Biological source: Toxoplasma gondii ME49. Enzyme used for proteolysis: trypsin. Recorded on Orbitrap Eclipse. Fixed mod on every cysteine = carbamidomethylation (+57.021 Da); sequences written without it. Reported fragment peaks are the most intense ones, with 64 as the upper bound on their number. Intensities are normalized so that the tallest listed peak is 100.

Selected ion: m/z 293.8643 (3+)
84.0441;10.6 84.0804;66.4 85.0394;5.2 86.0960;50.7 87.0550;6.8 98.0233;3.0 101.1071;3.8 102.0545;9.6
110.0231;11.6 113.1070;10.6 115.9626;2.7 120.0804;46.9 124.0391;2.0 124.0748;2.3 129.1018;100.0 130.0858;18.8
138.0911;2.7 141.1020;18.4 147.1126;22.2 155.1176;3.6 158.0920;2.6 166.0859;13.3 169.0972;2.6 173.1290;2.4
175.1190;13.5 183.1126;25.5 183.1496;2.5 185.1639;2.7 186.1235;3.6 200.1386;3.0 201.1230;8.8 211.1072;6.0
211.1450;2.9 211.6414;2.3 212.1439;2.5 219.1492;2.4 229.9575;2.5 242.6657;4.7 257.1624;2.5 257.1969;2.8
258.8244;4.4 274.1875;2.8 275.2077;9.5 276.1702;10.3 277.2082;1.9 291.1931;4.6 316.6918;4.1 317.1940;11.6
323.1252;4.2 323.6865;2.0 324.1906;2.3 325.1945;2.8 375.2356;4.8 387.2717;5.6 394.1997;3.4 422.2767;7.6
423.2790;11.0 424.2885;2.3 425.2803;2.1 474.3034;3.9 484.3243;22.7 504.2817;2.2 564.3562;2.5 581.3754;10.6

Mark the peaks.
y1 +R at 175.1190; y2 +V at 274.1875; y3 +L at 387.2717; y4 +P at 484.3243; y4 2+ at 242.6657; y5 +P at 581.3754; y5 2+ at 291.1931; y1-NH3 at 158.0920; y2-NH3 at 257.1624; y5-NH3 at 564.3562; y7-NH3 2+ at 375.2356; b3-H2O 2+ at 141.1020; imm K-NH3 at 84.0804; imm L/I at 86.0960; imm K at 101.1071

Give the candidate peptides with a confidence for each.
1. LGKPPLVR	confident, 99%

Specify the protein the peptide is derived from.
ATPase, AAA family protein (TGME49_234420, A0A125YNK2), residues 276 to 283.

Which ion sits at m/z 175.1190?
m/z 175.1190 represents y1, namely the last residue (R), charge 1+.

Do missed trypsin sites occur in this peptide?
No missed sites.

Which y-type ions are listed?
y1, y2, y3, y4 and y5.